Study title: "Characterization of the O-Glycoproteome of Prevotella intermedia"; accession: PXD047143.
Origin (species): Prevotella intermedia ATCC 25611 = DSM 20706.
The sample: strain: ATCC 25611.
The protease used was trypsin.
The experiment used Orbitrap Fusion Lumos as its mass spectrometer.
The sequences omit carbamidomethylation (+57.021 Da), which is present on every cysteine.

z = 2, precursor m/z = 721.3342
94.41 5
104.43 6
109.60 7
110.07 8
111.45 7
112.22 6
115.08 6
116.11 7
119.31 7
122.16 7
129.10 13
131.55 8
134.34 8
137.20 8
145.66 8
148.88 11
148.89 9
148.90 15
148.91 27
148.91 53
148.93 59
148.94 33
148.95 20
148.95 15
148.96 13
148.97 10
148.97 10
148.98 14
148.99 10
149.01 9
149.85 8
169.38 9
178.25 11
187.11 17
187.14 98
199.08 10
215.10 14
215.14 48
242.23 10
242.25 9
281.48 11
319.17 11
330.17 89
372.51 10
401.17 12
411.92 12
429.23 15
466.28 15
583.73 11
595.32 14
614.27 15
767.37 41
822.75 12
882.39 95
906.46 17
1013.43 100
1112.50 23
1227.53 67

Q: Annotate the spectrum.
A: 129.10 is y1-H2O | 187.11 is int DV-CO | 187.14 is a2 | 215.10 is int DV | 215.14 is b2 | 330.17 is b3 | 429.23 is b4 | 466.28 is y3 | 595.32 is y4 | 614.27 is y10^2+ | 767.37 is y6 | 882.39 is y7 | 1013.43 is y8 | 1112.50 is y9 | 1227.53 is y10

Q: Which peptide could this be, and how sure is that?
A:
  TIDVMN[Deamidated]GDEYRK (confident, 99%)

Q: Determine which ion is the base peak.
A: The peak at m/z 1013.43 comes from y8, that is, the last 8 residues (MNGDEYRK), charge 1+.

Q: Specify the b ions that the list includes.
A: b2, b3 and b4.

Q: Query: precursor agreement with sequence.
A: A theoretical m/z of 721.3350 puts the error at -1.1 ppm.